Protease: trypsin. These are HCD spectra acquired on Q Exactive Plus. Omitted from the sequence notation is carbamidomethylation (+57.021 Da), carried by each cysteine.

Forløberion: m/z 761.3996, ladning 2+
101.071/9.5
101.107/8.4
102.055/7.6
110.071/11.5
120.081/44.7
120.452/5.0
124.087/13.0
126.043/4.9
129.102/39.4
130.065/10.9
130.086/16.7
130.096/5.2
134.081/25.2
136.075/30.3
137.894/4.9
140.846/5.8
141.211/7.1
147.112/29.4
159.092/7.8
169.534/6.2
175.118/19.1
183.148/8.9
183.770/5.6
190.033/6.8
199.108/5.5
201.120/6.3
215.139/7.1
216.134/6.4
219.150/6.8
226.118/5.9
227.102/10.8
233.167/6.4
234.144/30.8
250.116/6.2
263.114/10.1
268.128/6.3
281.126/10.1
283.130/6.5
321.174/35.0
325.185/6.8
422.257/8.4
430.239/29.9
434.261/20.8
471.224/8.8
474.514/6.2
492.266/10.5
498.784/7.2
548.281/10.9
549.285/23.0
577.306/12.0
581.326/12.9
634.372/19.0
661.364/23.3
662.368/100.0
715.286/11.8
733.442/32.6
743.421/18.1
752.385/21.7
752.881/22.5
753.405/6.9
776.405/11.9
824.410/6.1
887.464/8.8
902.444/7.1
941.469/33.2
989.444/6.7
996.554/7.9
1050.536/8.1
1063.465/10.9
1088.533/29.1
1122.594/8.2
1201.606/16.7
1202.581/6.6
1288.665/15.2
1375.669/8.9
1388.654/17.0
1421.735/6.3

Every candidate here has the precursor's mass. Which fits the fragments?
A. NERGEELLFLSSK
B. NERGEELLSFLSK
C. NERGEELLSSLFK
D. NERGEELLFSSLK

Choose A, NERGEELLFLSSK.

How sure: 0.99
Peak assignments: 101.11 = immonium K, 102.06 = immonium E, 120.08 = immonium F, 129.10 = y1-H2O, 130.09 = y1-NH3, 147.11 = y1, 216.13 = y2-H2O, 234.14 = y2, 321.17 = y3, 434.26 = y4, 581.33 = y5, 752.39 = parent-H2O++, 752.88 = parent-NH3++, 941.47 = b8, 1088.53 = b9, 1122.59 = y10, 1201.61 = b10, 1288.67 = b11, 1375.67 = b12